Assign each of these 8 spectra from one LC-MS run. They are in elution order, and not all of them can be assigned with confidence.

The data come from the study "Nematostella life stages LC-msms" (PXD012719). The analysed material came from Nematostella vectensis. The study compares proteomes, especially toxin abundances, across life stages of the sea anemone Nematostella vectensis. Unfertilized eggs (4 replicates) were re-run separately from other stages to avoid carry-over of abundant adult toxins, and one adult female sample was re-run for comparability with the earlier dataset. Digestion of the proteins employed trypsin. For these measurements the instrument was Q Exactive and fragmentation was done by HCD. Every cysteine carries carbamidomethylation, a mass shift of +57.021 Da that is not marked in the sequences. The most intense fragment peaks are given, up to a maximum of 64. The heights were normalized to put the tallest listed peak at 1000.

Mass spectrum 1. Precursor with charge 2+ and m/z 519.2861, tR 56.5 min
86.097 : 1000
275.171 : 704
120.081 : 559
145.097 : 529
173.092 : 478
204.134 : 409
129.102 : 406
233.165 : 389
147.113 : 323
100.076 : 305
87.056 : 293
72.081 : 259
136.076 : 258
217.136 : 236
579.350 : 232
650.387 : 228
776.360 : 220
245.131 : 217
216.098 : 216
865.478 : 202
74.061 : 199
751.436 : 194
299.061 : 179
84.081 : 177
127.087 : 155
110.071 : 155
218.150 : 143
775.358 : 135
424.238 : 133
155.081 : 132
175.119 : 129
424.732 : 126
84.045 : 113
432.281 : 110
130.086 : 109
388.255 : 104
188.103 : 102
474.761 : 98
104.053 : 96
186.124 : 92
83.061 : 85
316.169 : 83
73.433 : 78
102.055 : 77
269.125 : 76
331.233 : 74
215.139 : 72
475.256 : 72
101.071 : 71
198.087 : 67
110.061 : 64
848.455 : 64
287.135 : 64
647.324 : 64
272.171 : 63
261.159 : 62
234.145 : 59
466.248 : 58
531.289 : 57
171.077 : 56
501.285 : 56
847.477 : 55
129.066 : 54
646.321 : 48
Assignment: ATNTAFTLAK
ID confidence: 99%
Peak identities: Imm-T 74.061, Imm-K-17 84.081, Imm-L/I 86.097, Imm-N 87.056, Imm-F 120.081, y1-18 129.102, y1-17 130.086, a2 145.097, y1 147.113, b2-18 155.081, b2 173.092, int(TN-28) 188.103, int(TN-18) 198.087, int(TL) 215.139, int(TN) 216.098, y2 218.150, b3-18 269.125, b3 287.135, y3 331.233, y8-18^2+ 424.238, y8-17^2+ 424.732, y4 432.281, y9-18^2+ 474.761, y9-17^2+ 475.256, y5 579.350, y6 650.387, y7 751.436, y8-17 848.455, y8 865.478

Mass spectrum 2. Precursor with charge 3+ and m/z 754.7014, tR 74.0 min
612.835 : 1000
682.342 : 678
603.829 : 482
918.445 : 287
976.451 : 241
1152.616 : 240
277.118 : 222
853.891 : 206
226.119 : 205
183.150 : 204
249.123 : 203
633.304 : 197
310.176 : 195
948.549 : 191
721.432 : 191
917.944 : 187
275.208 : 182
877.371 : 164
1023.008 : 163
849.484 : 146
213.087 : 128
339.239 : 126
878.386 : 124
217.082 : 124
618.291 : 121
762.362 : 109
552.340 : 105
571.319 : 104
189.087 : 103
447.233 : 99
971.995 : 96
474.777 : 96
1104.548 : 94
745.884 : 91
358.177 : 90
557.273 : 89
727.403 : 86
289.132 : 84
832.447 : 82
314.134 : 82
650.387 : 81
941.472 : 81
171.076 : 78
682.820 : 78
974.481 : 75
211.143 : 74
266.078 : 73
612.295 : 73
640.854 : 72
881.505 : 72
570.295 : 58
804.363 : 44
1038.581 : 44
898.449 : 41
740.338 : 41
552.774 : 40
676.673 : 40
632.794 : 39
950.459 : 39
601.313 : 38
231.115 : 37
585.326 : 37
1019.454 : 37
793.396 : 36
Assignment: TDPLKVEDVCKVDEWHYK isolated at M+1
ID confidence: 99%
Peak identities: a2 189.087, b2 217.082, y2 310.176, b3 314.134, int(PLK) 339.239, y3 447.233, y8^2+ 552.774, y9^2+ 632.794, y4 633.304, y16^3+ 682.342, y5 762.362, y12^2+ 804.363, y13^2+ 853.891, y6 877.371, b8 898.449, y14^2+ 917.944, y14^2+ 13C 918.445, y15^2+ 974.481, y7 976.451, y16^2+ 1023.008, y8 1104.548

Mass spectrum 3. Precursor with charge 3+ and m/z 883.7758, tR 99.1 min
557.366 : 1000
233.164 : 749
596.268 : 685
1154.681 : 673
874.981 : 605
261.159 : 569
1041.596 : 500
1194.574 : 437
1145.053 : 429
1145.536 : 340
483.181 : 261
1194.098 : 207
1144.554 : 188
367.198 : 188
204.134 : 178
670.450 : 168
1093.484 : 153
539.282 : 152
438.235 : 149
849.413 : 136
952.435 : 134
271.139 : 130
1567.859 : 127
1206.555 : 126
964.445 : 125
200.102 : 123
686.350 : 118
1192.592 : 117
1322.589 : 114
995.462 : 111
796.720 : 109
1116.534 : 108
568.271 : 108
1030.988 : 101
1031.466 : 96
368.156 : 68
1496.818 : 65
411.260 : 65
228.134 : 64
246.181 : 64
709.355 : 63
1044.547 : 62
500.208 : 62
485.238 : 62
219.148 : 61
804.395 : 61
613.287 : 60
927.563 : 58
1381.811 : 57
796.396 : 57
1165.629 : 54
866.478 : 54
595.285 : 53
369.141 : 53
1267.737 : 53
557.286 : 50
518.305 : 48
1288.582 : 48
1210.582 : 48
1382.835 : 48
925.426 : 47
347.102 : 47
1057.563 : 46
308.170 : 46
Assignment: IFVGGLAHSTSKQDLEDYFTAYGK isolated at M+2
ID confidence: 98%
Peak identities: y2 204.134, int(GGL) 228.134, a2 233.164, b2 261.159, y3 367.198, y4 438.235, y5 539.282, y6 686.350, y7 849.413, y8 964.445, y17^2+ 995.462, y18^2+ 1030.988, y9 1093.484, y21^2+ 1144.554, y21^2+ 13C 1145.053

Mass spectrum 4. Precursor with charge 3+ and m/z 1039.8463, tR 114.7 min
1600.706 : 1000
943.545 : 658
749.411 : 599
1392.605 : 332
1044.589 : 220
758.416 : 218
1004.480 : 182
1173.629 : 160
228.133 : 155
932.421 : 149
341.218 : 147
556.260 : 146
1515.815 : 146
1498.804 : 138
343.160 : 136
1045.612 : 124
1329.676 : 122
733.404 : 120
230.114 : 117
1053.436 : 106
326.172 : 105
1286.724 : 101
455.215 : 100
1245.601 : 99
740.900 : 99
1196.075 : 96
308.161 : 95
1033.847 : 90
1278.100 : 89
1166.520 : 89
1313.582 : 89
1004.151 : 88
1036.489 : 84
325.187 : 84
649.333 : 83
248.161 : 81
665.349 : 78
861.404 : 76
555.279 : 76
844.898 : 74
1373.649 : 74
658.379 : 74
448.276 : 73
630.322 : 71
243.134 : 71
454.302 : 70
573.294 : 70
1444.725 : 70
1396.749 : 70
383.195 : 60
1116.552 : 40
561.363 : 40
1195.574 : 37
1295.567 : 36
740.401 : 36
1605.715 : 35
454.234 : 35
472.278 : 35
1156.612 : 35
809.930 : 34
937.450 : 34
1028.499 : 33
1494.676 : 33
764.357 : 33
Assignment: ELQEQVADLMHHLQAQEAIACAPQETR isolated at M+1
ID confidence: 80%
Peak identities: b2 243.134, y5 630.322, b13-17^2+ 764.357, y7 861.404, y8 932.421, y9-17 1028.499, b18^2+ 1036.489, y10 1116.552, y21^2+ 1195.574, y21^2+ 13C 1196.075, y11 1245.601, y12 1373.649

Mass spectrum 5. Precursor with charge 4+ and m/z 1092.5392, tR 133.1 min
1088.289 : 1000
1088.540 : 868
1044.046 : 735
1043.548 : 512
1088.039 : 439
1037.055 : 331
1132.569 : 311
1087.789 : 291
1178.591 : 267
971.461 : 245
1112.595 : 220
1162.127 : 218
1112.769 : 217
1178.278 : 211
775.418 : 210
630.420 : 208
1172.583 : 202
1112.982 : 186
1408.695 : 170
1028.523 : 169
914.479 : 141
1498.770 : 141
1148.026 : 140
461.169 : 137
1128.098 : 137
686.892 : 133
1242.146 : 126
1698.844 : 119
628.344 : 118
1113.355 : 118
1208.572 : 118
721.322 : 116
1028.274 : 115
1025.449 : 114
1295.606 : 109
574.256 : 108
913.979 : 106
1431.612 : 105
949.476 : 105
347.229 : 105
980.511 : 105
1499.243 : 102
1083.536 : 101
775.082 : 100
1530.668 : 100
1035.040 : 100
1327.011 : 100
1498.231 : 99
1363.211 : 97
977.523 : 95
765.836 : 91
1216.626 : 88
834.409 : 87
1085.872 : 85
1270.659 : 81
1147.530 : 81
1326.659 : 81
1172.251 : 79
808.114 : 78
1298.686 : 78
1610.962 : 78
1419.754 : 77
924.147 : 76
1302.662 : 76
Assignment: unassigned

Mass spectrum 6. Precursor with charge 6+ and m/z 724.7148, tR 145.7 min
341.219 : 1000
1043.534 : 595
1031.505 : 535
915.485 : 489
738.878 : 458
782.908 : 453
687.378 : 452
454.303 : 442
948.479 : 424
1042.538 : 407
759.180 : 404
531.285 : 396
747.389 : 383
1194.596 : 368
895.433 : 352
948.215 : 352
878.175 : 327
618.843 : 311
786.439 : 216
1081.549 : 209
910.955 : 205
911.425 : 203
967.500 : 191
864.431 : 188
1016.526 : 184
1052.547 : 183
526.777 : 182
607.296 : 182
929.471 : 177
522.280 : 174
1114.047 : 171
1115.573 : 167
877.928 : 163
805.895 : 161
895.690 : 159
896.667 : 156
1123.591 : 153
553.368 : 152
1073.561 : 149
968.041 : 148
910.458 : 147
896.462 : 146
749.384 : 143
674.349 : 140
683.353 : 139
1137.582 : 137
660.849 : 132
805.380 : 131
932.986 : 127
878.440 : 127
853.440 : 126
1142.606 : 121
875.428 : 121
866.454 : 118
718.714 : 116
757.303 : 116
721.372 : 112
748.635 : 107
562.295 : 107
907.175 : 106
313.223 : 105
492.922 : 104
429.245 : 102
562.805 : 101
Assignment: NLLLVPIAFTSDHIETLHELDIEYAQELAHEVGVENIR isolated at M+2
ID confidence: 90%
Peak identities: a3 313.223, b3 341.219, b4 454.303, y14^3+ 522.280, y9^2+ 526.777, y4 531.285, b5 553.368, y10^2+ 562.295, y11^2+ 618.843, y12-18^2+ 674.349, y12^2+ 683.353, y6 687.378, parent-18^6+ 721.372, y13-17^2+ 738.878, y13^2+ 747.389, y14^2+ 782.908, y7 786.439, y15^2+ 864.431, y8 915.485, y9 1052.547, b28^3+ 1073.561, y10 1123.591

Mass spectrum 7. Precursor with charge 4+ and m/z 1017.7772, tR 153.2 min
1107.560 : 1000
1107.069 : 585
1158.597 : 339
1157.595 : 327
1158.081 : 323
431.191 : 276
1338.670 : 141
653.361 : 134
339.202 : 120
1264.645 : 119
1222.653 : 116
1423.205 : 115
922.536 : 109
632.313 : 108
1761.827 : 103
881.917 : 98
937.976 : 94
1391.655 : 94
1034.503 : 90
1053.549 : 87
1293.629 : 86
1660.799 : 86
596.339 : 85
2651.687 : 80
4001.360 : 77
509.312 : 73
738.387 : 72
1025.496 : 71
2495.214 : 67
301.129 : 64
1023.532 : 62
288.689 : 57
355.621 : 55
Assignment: GIPVAASGIGVWNPAFDVTPAGLITGIVTEHGTFSPQEMK isolated at M+3
ID confidence: 90%
Peak identities: int(PVAA) 339.202, int(PAFD) 431.191, b6 509.312, b7 596.339, y5 632.313, b8 653.361, y21^3+ 738.387, b11 922.536, y17^2+ 937.976, y21^2+ 1107.069, y22^2+ 1157.595, b13 1222.653, y24^2+ 1264.645, y15 1660.799, y16 1761.827

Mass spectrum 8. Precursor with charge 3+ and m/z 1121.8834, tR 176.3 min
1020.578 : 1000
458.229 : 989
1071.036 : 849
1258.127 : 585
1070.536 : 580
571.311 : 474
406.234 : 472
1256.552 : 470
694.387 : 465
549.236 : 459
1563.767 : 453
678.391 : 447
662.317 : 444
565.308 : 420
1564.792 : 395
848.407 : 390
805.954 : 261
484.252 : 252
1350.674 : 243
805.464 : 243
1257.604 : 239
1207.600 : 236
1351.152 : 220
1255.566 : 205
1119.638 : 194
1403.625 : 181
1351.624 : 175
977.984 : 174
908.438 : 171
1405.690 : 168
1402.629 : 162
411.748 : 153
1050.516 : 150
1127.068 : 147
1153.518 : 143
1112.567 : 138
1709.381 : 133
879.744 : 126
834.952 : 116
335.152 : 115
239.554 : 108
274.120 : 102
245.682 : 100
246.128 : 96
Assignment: LLYCLWTCLGQ(deam)DDDPFFVVPTKPLPPDR
ID confidence: 75%
Peak identities: y7^2+ 411.748, y4 484.252, y6 694.387, y14^2+ 805.464, y17^2+ 977.984, y9 1020.578, y19^2+ 1071.036, y10 1119.638, y21^2+ 1207.600, y22^2+ 1258.127, y23^2+ 1351.152